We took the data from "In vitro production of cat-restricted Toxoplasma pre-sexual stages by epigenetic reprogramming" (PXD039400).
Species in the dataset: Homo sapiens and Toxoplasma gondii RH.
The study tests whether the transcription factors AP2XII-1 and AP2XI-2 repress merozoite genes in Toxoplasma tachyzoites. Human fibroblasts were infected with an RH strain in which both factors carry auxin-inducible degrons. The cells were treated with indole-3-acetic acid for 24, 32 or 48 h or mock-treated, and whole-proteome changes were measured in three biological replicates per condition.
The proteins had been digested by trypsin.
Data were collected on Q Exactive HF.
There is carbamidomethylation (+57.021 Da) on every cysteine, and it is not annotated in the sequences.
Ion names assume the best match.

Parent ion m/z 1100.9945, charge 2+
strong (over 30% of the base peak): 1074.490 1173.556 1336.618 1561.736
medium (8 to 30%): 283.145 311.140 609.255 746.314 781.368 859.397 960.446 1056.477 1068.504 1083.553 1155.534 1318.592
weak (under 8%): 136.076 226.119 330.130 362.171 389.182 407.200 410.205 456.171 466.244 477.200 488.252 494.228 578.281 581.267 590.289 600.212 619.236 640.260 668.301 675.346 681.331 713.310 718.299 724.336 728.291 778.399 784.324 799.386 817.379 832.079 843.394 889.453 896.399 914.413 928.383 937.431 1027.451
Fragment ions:
m/z 136.076: immonium Y
m/z 226.119: int PQ
m/z 283.145: a2
m/z 311.140: b2
m/z 330.130: int VDD
m/z 362.171: int FVD
m/z 389.182: y3-18
m/z 407.200: y3
m/z 410.205: b3
m/z 456.171: int DDPQ
m/z 466.244: int NTLH
m/z 477.200: y4-17
m/z 488.252: int PQYV
m/z 494.228: y4
m/z 578.281: y10-18^2
m/z 609.255: y5
m/z 640.260: b5
m/z 724.336: y12-17^2
m/z 746.314: y6
m/z 781.368: y13^2
m/z 859.397: y7
m/z 896.399: y15^2
m/z 960.446: y8
m/z 1056.477: y9-18
m/z 1074.490: y9
m/z 1155.534: y10-18
m/z 1173.556: y10
m/z 1336.618: y11
m/z 1561.736: y13
Best hit: YFVDDPQYVNTLHDSMEK
How sure: confident, 99%
Modifications: none; Formula: C98H141N23O33S; Calculated mass: 2199.9783 Da; Error: -1.7 ppm; Measured neutral mass: 2199.974 Da